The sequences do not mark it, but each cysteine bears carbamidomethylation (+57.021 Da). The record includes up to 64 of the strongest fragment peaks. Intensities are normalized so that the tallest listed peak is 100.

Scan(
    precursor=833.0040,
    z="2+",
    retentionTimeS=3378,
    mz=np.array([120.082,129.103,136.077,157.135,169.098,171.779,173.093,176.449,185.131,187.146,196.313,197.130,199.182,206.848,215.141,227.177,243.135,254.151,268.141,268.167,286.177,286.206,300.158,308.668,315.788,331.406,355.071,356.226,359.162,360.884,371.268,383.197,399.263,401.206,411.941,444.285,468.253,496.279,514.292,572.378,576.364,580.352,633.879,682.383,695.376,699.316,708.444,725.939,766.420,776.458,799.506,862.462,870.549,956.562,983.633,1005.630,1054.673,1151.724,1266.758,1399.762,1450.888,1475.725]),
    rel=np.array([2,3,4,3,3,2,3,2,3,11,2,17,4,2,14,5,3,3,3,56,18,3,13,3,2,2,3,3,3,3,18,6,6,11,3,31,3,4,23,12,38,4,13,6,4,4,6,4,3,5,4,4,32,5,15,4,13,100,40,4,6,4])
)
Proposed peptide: LTAIDPAIANLKPSLK
Conf.: 99%
Modifications: none; Molecular formula: C76H133N19O22; Monoisotopic mass: 1663.9873 Da; Protein: Protein eva-1 homolog C (EVA1C, P58658); Residues: 265-280; Species: Homo sapiens; Stretches of unproven order: N10-L11, P13-K16
Identified fragments:
1151.724: y11
268.167: b3-18
1266.758: y12
576.364: y11(2+)
870.549: y8
444.285: y4
514.292: b5
371.268: a4
286.177: b3
197.130: b2-18
983.633: y9
215.141: b2
633.879: y12(2+)
1054.673: y10
300.158: internal AID
572.378: y5
401.206: internal TAID
187.146: a2
399.263: b4
1450.888: y14
682.383: b7
776.458: y15(2+)
580.352: internal PAIANL
496.279: b5-18
725.939: y14(2+)
799.506: y7
157.135: internal AI-28
169.098: internal PA
173.093: internal TA
185.131: internal AI
129.103: y1-18

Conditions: Origin (species): Homo sapiens. Ion dissociation was performed by HCD.